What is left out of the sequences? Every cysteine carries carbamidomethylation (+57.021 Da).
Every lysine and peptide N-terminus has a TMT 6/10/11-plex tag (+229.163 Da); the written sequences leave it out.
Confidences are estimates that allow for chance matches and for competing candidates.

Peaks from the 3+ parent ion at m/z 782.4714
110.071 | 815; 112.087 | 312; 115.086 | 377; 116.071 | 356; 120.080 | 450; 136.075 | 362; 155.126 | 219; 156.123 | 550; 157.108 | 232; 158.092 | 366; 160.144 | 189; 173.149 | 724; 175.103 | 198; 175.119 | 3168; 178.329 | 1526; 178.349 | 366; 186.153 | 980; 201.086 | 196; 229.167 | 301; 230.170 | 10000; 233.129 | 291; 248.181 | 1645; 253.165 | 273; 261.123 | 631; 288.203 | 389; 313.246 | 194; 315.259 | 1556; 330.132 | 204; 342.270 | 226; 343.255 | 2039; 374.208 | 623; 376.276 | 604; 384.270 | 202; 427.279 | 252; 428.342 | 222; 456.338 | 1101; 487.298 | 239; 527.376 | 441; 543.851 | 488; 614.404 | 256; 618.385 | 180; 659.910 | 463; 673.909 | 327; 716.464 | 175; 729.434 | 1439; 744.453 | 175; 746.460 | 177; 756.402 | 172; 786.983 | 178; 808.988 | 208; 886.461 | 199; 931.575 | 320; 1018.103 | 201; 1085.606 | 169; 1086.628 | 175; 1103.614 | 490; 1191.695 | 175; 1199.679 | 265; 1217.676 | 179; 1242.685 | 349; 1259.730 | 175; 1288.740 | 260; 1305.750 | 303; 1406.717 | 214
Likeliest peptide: ILASDKPYILAEELRR
Confidence in the match: 0.99
Share of listed intensity explained: 60%; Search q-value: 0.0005; Protein match: Alpha-actinin-2 (ACTN2, P35609); Location: 837-852; Organism: Homo sapiens; Measured neutral mass: 2344.392 Da; Stretches of unproven order: P7-Y8, I9-R15
Ion assignments: 175.119: y1, 808.988: y11²⁺, 343.255: b1, 456.338: b2, 527.376: b3, 614.404: b4, 729.434: b5, 543.851: b6²⁺, 673.909: b8²⁺, 157.108: y1-H2O, 158.092: y1-NH3, 427.279: y3-NH3, 756.402: y6-NH3, 1242.685: y10-NH3, 315.259: a1, 428.342: a2, 330.132: internal AEE, 374.208: internal PYI, 618.385: internal KPY, 112.087: imm R-NH3, 136.075: imm Y, 230.170: whole tag

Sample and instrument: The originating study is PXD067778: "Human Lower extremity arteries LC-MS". In terms of species, the sample is from Homo sapiens. The proteins had been digested by trypsin. Acquisition details: instrument TripleTOF 5600, fragmentation HCD.